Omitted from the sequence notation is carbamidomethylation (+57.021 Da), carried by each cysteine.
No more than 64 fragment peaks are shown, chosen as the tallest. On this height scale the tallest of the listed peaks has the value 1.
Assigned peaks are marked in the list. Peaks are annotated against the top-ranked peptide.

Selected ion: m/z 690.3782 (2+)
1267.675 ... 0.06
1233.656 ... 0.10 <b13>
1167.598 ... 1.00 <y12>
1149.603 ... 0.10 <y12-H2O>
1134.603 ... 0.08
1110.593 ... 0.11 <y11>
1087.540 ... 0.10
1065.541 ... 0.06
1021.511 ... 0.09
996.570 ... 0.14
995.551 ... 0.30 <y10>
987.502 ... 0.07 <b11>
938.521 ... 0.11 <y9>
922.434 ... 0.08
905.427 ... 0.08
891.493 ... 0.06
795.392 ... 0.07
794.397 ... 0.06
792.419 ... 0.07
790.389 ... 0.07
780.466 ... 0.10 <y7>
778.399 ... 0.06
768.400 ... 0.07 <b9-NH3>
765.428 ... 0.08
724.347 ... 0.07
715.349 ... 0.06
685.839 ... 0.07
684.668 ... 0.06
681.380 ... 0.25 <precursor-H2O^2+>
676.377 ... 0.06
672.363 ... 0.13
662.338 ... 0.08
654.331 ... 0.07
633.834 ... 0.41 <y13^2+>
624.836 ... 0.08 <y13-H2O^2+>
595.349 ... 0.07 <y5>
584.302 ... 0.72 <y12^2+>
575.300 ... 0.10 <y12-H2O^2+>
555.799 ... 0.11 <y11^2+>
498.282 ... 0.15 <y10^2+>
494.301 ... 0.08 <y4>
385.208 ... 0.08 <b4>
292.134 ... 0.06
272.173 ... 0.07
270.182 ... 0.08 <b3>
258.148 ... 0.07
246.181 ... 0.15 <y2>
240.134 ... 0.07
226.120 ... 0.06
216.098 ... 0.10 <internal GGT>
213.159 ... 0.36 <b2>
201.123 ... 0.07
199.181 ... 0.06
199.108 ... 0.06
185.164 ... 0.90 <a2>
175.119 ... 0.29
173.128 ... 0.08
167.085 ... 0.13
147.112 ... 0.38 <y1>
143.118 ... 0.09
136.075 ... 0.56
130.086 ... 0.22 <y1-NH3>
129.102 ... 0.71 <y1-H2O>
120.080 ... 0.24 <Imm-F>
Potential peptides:
  LVGDGGTGKTTFVK (0.99)
PTMs: none | Error: -2.7 ppm | Intensity explained: 67% | Bond coverage: 11 of 13 | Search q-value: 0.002 | Observed mass: 1378.742 Da | Termini: one end was not made by the enzyme

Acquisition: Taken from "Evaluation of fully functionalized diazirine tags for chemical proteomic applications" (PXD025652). The biological material was derived from Homo sapiens. The sample was digested using trypsin. Precursors were fragmented using HCD; instrument: Orbitrap Fusion Lumos.